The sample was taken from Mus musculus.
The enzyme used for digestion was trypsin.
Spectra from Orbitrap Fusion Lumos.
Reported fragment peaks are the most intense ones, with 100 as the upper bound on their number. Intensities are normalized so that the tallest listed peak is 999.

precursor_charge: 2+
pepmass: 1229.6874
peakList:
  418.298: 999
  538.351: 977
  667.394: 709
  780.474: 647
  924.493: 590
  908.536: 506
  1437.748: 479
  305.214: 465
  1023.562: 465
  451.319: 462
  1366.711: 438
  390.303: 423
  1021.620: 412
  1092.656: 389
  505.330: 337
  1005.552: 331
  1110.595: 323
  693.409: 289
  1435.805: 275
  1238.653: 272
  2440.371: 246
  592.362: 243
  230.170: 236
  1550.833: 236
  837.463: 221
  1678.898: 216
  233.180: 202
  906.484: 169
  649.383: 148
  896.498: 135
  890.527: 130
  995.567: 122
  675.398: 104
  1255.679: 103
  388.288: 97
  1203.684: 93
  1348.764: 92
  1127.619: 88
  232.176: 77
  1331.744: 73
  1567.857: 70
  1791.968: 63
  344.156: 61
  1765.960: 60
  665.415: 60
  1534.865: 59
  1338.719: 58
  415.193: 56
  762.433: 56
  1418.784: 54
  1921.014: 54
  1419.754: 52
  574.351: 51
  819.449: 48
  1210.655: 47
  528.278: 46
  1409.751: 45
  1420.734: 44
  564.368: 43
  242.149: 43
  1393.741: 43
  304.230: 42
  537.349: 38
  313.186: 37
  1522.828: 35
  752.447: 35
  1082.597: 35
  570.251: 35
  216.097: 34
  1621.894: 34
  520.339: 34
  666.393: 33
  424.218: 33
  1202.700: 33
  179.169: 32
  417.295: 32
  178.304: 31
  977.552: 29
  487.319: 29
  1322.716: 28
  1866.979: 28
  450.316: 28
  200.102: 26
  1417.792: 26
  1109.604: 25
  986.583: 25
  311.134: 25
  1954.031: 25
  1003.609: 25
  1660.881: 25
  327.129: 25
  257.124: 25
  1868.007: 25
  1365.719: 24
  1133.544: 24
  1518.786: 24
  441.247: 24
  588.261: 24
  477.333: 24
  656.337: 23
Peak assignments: 200.102 QA internal | 216.097 SQ internal | 242.149 LQ internal | 257.124 QQ internal | 305.214 whole tag | 313.186 QAL internal | 344.156 SQQ internal | 390.303 a1 | 415.193 SQQA internal | 418.298 b1 | 441.247 QQAL internal | 451.319 y1 | 477.333 a2 | 487.319 b2-H2O | 505.330 b2 | 520.339 y2-H2O | 538.351 y2 | 564.368 a3 | 574.351 b3-H2O | 592.362 b3 | 649.383 y3-H2O | 665.415 a4 | 667.394 y3 | 675.398 b4-H2O | 693.409 b4 | 762.433 b5-H2O | 780.474 y4 | 819.449 b6-H2O | 837.463 b6 | 890.527 y5-H2O | 896.498 a7 | 906.484 b7-H2O | 908.536 y5 | 924.493 b7 | 995.567 a8 | 1003.609 y6-H2O | 1005.552 b8-H2O | 1021.620 y6 | 1023.562 b8 | 1082.597 a9 | 1092.656 y7 | 1110.595 b9 | 1202.700 y8-H2O | 1203.684 y8-NH3 | 1210.655 a10 | 1238.653 b10 | 1331.744 y9-NH3 | 1338.719 a11 | 1348.764 y9 | 1366.711 b11 | 1409.751 a12 | 1417.792 y10-H2O | 1418.784 y10-NH3 | 1420.734 b12-NH3 | 1435.805 y10 | 1437.748 b12 | 1522.828 a13 | 1534.865 y11 | 1550.833 b13 | 1621.894 y12 | 1660.881 b14-H2O | 1678.898 b14 | 1765.960 y14 | 1791.968 b15 | 1921.014 b16 | 1954.031 y16
Assignment: (+304.21)-ISSTSGSVSQQALQLESK(+304.21)
Assignment confidence: high, 99%
Precursor mass error: +1.2 ppm; Bond coverage: 16 of 17; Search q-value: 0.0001; Order taken from the database: S5-G6